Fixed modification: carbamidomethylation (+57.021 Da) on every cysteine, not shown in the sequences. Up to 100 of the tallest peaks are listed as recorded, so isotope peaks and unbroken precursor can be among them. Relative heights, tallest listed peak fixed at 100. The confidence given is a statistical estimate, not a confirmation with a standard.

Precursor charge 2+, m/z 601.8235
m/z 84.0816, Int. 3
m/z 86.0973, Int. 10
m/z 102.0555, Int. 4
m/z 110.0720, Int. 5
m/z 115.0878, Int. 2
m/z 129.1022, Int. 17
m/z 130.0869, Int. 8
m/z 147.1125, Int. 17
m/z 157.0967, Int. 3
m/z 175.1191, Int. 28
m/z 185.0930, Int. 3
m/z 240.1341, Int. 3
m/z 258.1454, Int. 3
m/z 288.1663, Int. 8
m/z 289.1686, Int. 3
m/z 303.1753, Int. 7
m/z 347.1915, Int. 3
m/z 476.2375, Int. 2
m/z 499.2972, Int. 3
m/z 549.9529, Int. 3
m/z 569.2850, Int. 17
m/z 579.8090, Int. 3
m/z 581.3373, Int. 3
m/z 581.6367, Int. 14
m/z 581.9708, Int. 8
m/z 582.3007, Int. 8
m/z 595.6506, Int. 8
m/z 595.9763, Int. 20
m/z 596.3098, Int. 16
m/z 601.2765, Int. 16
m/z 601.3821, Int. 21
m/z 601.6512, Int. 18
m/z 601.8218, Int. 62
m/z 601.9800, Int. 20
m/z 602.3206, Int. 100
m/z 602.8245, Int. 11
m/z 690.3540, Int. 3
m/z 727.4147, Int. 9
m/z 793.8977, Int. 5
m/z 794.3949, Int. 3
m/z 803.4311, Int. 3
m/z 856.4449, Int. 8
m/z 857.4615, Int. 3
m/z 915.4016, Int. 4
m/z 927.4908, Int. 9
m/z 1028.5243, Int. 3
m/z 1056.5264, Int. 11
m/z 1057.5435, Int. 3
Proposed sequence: TRQLVEEAEK
Est. probability: 0.99
Other candidates: n/a
Modifications: none | Formula: C50H87N15O19 | Calculated monoisotopic mass: 1201.6303 Da | Mass error: +1.8 ppm | Intensity explained: 32% | Bonds covered: 5 of 9 | Source protein: DNA 3'-5' helicase (FRAAL6329, Q0RC75) | Protein positions: 605-614 | Taxon: Frankia alni | Observed mass: 1201.632 Da
Annotation: 84.08 [imm. K-NH3], 86.10 [imm. L/I], 102.06 [imm. E], 129.10 [y1-H2O+], 130.09 [y1-NH3+], 147.11 [y1+], 258.15 [y2-H2O+], 347.19 [y3+], 476.24 [y4+], 499.30 [b4+], 581.34 [b5-NH3+], 601.82 [precursor++], 727.41 [b6+], 856.44 [b7+], 927.49 [b8+], 1056.53 [b9+]

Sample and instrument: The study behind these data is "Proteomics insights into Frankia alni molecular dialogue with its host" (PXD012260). Species: Frankia alni ACN14a. Recorded for this sample: strain: ACN14a. Digest: trypsin. Recorded on Q Exactive.